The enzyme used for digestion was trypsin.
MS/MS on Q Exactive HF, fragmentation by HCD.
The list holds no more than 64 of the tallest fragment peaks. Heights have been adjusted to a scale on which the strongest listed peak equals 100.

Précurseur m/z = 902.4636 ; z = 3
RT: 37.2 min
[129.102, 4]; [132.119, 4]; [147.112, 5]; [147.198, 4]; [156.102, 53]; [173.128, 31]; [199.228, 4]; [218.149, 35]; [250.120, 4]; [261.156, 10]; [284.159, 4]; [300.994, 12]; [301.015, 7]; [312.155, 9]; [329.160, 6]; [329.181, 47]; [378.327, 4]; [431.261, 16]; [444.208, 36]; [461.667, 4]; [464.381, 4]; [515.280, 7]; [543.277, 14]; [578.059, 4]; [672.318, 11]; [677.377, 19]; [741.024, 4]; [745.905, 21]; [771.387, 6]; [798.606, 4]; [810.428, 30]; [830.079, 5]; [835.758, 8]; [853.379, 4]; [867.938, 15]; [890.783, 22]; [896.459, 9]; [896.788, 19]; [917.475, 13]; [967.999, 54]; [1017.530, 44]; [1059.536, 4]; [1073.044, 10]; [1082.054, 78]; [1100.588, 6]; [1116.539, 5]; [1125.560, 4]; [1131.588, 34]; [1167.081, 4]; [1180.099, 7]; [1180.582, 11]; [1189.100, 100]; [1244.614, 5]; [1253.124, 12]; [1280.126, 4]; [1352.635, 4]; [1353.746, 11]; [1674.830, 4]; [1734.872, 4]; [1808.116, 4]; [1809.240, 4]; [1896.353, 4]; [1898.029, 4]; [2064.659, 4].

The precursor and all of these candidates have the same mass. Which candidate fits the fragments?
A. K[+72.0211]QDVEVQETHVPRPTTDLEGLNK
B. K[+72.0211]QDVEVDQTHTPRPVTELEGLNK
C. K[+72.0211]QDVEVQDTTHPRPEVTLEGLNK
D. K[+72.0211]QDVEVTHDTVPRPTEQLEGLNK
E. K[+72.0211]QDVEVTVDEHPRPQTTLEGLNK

It's E: K[+72.0211]QDVEVTVDEHPRPQTTLEGLNK.

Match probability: 90%
Assigned peaks:
129.102 → y1-H2O
147.112 → y1
173.128 → a1
261.156 → y2
312.155 → b2-NH3
329.181 → b2
431.261 → y4
444.208 → b3
515.280 → a4
543.277 → b4
672.318 → b5
677.377 → y12++
745.905 → y13++
771.387 → b6
810.428 → y14++
835.758 → y22+++
867.938 → y15++
896.459 → parent-H2O+++
896.788 → parent-NH3+++
917.475 → y16++
967.999 → y17++
1017.530 → y18++
1073.044 → y19-H2O++
1082.054 → y19++
1100.588 → y10
1131.588 → y20++
1180.099 → y21-H2O++
1180.582 → y21-NH3++
1189.100 → y21++
1244.614 → y22-NH3++
1253.124 → y22++
1280.126 → b22++
1352.635 → b11
1353.746 → y12
1734.872 → y15